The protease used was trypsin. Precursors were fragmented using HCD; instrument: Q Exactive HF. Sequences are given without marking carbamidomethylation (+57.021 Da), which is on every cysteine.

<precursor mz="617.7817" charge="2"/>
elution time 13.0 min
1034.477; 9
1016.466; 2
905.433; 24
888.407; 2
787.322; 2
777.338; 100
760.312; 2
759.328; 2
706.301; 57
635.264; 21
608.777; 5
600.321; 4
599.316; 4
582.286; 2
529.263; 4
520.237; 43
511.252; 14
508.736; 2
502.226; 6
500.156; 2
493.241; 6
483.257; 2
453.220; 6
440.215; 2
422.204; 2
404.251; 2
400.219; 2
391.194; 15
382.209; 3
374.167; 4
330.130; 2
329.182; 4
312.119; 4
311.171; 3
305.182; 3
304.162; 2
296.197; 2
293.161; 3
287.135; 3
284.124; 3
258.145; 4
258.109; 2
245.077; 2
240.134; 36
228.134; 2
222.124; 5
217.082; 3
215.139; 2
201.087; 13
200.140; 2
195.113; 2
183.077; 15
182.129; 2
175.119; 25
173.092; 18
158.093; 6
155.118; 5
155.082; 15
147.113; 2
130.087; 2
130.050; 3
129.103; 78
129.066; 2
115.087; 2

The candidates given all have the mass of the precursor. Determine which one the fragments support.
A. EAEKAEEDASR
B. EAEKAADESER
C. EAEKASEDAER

B
How many b and y ions does each candidate match? 9 for A, 13 for B and 10 for C.

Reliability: high
Identified fragments:
777.338,y7
706.301,y6
520.237,y4
240.134,internal EK-H2O
175.119,y1
905.433,y8
635.264,y5
173.092,a2
391.194,y3
183.077,b2-H2O
511.252,b5-H2O
201.087,b2
1034.477,y9
502.226,y4-H2O
453.220,y8++
158.093,y1-NH3
608.777,precursor-H2O++
529.263,b5
258.145,internal EK
329.182,internal AEK
374.167,y3-NH3
312.119,b3-H2O
311.171,internal AEK-H2O
217.082,internal ES
287.135,y2-NH3
245.077,internal DE
330.130,b3
759.328,y7-H2O
508.736,y9-H2O++
304.162,y2
440.215,b4-H2O
400.219,internal AEKA
1016.466,y9-H2O
760.312,y7-NH3
888.407,y8-NH3
582.286,b6-H2O
200.140,internal KA
258.109,internal AAD